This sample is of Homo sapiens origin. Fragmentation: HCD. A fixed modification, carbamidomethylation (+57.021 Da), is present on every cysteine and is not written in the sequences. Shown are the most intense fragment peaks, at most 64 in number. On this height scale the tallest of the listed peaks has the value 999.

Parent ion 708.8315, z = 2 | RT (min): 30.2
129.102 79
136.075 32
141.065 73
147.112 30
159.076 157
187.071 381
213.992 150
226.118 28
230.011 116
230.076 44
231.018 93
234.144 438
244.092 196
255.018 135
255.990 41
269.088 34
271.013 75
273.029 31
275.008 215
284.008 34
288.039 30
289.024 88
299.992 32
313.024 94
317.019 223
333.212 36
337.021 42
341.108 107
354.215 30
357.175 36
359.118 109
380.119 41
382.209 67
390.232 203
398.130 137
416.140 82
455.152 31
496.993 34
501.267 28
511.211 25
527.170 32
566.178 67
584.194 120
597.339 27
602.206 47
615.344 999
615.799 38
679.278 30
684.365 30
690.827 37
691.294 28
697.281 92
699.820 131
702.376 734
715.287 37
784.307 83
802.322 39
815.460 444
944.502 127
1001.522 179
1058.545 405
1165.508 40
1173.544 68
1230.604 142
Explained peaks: [(129.102, "y1-H2O"), (147.112, "y1"), (159.076, "a2"), (187.071, "b2"), (226.118, "internal PQ"), (230.076, "internal GDG"), (234.144, "y2"), (244.092, "b3"), (333.212, "y3"), (341.108, "b4-H2O"), (357.175, "internal GGEL"), (359.118, "b4"), (382.209, "internal PQGV"), (390.232, "y4"), (398.130, "b5-H2O"), (416.140, "b5"), (455.152, "b6-H2O"), (501.267, "y10 2+"), (584.194, "b7-H2O"), (597.339, "y6-H2O"), (602.206, "b7"), (615.344, "y6"), (615.799, "y13 2+"), (684.365, "y7-H2O"), (697.281, "b8-H2O"), (699.820, "precursor-H2O 2+"), (702.376, "y7"), (715.287, "b8"), (784.307, "b9-H2O"), (802.322, "b9"), (815.460, "y8"), (944.502, "y9"), (1001.522, "y10"), (1058.545, "y11"), (1165.508, "b13-H2O")]
Call: GEGDGGELSPQGVSK
Match probability: 99%
Next best: none
Mods: none
Elemental formula: C57H93N17O25
Calculated monoisotopic mass: 1415.6529 Da
Intensity explained: 74%
Taxon: Homo sapiens
Measured neutral mass: 1415.648 Da
Residues the ladder does not order: G1-E2, P10-Q11